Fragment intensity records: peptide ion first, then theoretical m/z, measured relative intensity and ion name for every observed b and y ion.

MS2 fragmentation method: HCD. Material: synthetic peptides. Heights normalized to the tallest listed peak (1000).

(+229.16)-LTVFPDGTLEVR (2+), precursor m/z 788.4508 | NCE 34
674.383|1000 y6
274.187|620 y2
690.439|520 b4
343.254|490 b1
543.370|460 b3
902.518|380 b6
444.302|350 b2
886.463|300 y8
175.119|260 y1
1233.647|260 y11
1033.531|210 y9
1302.714|120 b10
1132.600|110 y10
1060.588|70 b8
959.540|30 b7
1173.672|30 b9
1401.783|30 b11
403.230|20 y3
516.314|20 y4
443.735|10 y8++
617.362|10 y5

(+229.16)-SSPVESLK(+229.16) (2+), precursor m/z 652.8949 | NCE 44
317.202|1000 b1
376.276|910 y1
404.234|890 b2
576.392|500 y3
729.398|360 b5
489.360|320 y2
600.355|260 b4
705.434|260 y4
901.556|240 y6
816.430|170 b6
804.503|70 y5
988.588|50 y7
501.287|40 b3
929.514|40 b7

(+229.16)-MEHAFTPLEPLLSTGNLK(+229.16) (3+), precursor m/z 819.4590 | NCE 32
848.504|1000 y6
643.326|810 b9++
946.465|730 b6
1171.725|640 y9
660.424|510 y4
691.852|500 b10++
1285.645|500 b9
761.472|420 y5
961.588|370 y7
586.366|340 y9++
845.418|340 b5
376.276|330 y1
578.805|320 b8++
473.736|300 b6++
748.394|300 b11++
698.349|200 b4
603.403|180 y3
489.360|160 y2
349.678|150 b4++
627.312|140 b3
423.212|130 b5++
1156.602|130 b8
522.263|120 b7++
314.160|100 b3++
804.937|90 b12++
1074.672|90 y8
1300.767|70 y10
490.253|60 b2
755.956|60 y12++
481.298|40 y7++
1510.904|40 y12
424.756|20 y6++
1413.851|20 y11
1495.782|20 b11
361.211|10 b1
381.240|10 y5++
650.887|10 y10++
984.509|10 b16++
1608.866|10 b12

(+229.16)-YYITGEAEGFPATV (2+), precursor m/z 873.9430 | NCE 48
556.297|1000 b2
393.234|960 b1
669.381|430 b3
956.493|290 b6
219.134|250 y2
827.450|240 b5
770.429|210 b4
1027.530|100 b7
387.224|60 y4
118.086|50 y1
1156.572|50 b8
290.171|30 y3
1213.594|30 b9

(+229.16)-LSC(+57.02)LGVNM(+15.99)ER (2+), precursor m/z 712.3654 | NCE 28
175.119|1000 y1
343.254|970 b1
859.491|460 b6
760.422|390 b5
590.317|300 b3
430.286|280 b2
973.534|270 b7
1081.476|260 y9
721.330|210 y6
1249.612|140 b9
304.162|120 y2
834.414|100 y7
565.240|80 y4
994.444|60 y8
1120.569|60 b8
664.308|50 y5

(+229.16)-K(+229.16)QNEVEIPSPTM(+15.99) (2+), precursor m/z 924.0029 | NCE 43
364.154|1000 y3
267.101|875 y2
593.845|875 b6++
166.053|675 y1
958.572|500 b4
587.428|425 b1
1186.683|388 b6
1057.641|263 b5
829.530|213 b3
451.186|150 y4
715.487|125 b2
548.238|75 y5
650.387|75 b7++
1299.767|38 b7

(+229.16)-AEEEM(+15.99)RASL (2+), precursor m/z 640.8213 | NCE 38
688.335|1000 b4
559.292|570 b3
430.250|400 b2
219.134|320 y2
301.207|290 b1
1062.509|270 b7
496.239|260 b6++
593.308|230 y5
446.272|180 y4
575.274|170 b8++
132.102|90 y1
531.758|80 b7++
851.393|60 y7
722.350|50 y6
835.370|50 b5
290.171|40 y3
980.435|40 y8

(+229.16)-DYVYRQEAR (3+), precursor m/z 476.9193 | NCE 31
592.301|1000 b7++
246.156|727 y2
542.780|545 y8++
508.260|455 b2
607.329|455 b3
175.119|273 y1
345.197|273 b1
503.257|273 y4
627.819|273 b8++
463.750|182 b5++
527.780|91 b6++

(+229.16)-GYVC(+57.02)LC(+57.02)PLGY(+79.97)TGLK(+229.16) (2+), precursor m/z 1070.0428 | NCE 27
376.276|1000 y1
982.469|880 b6
1157.617|710 y8
549.323|530 b3
822.438|430 b5
450.255|400 b2
709.354|340 b4
947.480|280 y6
546.381|260 y3
1317.648|250 y9
1192.606|210 b8
647.429|200 y4
287.192|190 b1
489.360|130 y2
890.459|130 y5

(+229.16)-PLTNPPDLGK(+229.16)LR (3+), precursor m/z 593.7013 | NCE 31
408.287|1000 y5++
964.530|360 b7
655.398|240 b4
562.853|150 y8++
802.992|100 b11++
175.119|80 y1
1124.699|70 y8
541.355|60 b3
670.398|50 y10++
440.307|40 b2
619.875|40 y9++
726.940|40 y11++
1027.646|40 y7
746.450|30 b10++
815.566|30 y5
930.593|20 y6
351.745|10 y4++
514.327|10 y7++
702.482|10 y4
752.450|10 b5
1238.742|10 y9

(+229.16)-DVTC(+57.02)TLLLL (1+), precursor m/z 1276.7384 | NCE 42
345.197|1000 b1
444.266|420 b2
705.344|410 b4
806.392|330 b5
545.313|310 b3
919.476|80 b6

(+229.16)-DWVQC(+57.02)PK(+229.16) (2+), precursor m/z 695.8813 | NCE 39
473.328|1000 y2
345.197|850 b1
531.276|530 b2
630.345|470 b3
758.403|370 b4
633.359|350 y3
761.418|330 y4
376.276|290 y1
918.434|210 b5
860.486|150 y5
1046.565|130 y6

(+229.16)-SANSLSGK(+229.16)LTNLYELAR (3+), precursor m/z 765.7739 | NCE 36
766.446|1000 b11++
175.119|70 y1
969.041|70 b14++
602.359|40 b8++
822.988|40 b12++
1061.101|40 b16++
359.240|30 y3
589.314|30 b4
658.901|30 b9++
979.521|30 y8
317.202|20 b1
388.239|20 b2
502.282|20 b3
702.398|20 b5
709.424|20 b10++
753.946|20 y11++
789.430|20 b6
797.462|20 y12++
904.520|20 b13++
990.060|20 y16++
1025.583|20 b15++
1092.605|20 y9
651.346|10 y5
878.473|10 y7
897.520|10 y14++
954.541|10 y15++